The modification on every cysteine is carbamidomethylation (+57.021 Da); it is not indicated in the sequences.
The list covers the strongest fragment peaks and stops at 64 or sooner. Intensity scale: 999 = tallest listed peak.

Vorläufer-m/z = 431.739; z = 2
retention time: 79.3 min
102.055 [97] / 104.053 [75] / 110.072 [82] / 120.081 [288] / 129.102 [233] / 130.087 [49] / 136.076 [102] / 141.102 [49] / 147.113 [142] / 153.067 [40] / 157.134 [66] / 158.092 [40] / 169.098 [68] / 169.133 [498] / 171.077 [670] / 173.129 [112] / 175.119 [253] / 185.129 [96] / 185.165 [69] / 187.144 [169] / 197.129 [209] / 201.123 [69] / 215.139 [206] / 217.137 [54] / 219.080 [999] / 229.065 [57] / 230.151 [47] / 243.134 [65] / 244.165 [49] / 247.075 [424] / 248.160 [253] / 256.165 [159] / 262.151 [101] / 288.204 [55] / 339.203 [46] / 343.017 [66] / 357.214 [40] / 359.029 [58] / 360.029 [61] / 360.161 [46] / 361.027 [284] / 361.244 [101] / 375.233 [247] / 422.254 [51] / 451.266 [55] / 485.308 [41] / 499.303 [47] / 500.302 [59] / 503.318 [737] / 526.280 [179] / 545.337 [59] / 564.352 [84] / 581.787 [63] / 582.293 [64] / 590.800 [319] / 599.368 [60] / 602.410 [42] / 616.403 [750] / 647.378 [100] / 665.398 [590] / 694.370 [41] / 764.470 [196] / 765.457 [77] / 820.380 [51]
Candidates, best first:
#1 DMIAALTK	95%
Modifications: none; Calculated monoisotopic mass: 861.4630 Da; Matched intensity: 39%; Order not shown by the fragments: D1-M2
Identified fragments: 104.053 M immonium, 129.102 y1-18, 130.087 y1-17, 147.113 y1, 219.080 a2, 229.065 b2-18, 230.151 y2-18, 247.075 b2, 248.160 y2, 256.165 internal-IAA, 357.214 internal-AALT, 360.161 b3, 361.244 y3, 485.308 y5-18, 503.318 y5, 616.403 y6

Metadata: Proteolysis: trypsin. Spectra from Orbitrap Exploris 480, fragmentation method HCD.